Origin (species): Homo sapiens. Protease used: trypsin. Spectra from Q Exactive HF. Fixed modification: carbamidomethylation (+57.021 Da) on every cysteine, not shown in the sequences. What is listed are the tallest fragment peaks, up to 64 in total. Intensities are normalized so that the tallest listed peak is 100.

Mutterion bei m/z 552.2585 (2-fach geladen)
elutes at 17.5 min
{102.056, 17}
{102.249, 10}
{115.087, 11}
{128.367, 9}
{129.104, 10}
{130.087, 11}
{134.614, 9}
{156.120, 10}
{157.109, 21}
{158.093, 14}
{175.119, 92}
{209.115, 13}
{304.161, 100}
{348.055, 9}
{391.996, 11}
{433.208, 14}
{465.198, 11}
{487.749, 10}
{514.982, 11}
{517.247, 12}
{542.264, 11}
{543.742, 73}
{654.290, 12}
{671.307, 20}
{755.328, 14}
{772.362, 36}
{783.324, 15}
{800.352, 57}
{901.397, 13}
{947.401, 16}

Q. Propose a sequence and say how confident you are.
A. {"RQQEEEER": "very strong"}

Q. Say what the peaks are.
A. immonium E = 102.056 | y1-H2O = 157.109 | y1-NH3 = 158.093 | y1 = 175.119 | y2 = 304.161 | y3 = 433.208 | b7^2 = 465.198 | b4 = 542.264 | prec-NH3^2 = 543.742 | b5-NH3 = 654.290 | b5 = 671.307 | b6-NH3 = 783.324 | b6 = 800.352 | y7 = 947.401